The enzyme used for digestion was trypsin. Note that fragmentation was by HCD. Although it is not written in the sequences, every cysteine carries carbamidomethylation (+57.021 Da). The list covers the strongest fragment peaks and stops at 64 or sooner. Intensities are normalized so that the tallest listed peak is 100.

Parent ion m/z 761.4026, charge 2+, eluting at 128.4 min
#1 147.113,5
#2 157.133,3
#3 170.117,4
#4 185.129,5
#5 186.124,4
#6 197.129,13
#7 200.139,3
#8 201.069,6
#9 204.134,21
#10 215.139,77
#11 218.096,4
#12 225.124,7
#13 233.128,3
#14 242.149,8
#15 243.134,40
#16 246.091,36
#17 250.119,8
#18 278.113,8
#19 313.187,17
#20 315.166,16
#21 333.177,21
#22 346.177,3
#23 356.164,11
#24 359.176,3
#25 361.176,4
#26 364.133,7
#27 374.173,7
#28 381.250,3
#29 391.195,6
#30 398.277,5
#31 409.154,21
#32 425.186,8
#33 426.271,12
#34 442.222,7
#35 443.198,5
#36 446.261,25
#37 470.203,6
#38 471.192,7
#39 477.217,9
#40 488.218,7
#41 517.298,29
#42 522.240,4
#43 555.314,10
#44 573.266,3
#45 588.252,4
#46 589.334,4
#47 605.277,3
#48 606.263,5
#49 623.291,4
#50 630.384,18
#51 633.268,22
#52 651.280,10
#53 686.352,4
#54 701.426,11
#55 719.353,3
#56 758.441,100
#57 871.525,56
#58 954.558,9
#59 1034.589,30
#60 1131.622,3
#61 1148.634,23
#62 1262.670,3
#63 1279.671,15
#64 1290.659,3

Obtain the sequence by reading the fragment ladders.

Precursor m/z 761.4026, charge 2+, neutral mass 1520.791 Da.

y ladder as read from the C-terminus, with water plus a proton (19.018) as the base:
y1 147.113: +128.095 = K
y2 204.134: +57.021 = G
y3 333.177: +129.043 = E
y4 446.261: +113.084 = L/I
y5 517.298: +71.037 = A
y6 630.384: +113.086 = L/I
y7 701.426: +71.042 = A
y8 758.441: +57.015 = G
y9 871.525: +113.084 = L/I
y10 1034.589: +163.064 = Y
y11 1148.634: +114.045 = N
y12 1279.671: +131.037 = M
The whole peptide (MH+) lies 242.13 above the last y ion, matching tentatively E + L/I, or K + N, order unknown

b series, reading in from the N-terminus, initial value a proton (1.007):
b2 243.134: +242.127 = tentatively E + L/I, or K + N, order unknown
b3 374.173: +131.039 = M
b4 488.218: +114.045 = N
b5 651.280: +163.062 = Y

What the steps support is {242.127}MNYLGALALEGK; they leave the rest open. Any L could be I.

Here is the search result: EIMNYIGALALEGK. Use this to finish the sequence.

242.127: EI, 242.127 by calculation
Peptide mass: 1520.791 Da (calculated).

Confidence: 99%
Ions assigned: 147.11 y1; 157.13 int(AL-CO); 185.13 int(AL); 186.12 y2-H2O; 204.13 y2; 215.14 a2; 218.10 int(MN-CO); 225.12 b2-H2O; 242.15 int(IGA); 243.13 b2; 246.09 int(MN); 250.12 int(NY-CO); 278.11 int(NY); 313.19 int(GALA); 315.17 y3-H2O; 333.18 y3; 346.18 a3; 356.16 b3-H2O; 359.18 int(IMN); 374.17 b3; 391.20 int(NYI); 409.15 int(MNY); 446.26 y4; 470.20 b4-H2O; 471.19 b4-NH3; 488.22 b4; 517.30 y5; 522.24 int(IMNY); 630.38 y6; 633.27 b5-H2O; 651.28 b5; 701.43 y7; 758.44 y8; 871.53 y9; 1034.59 y10; 1148.63 y11; 1279.67 y12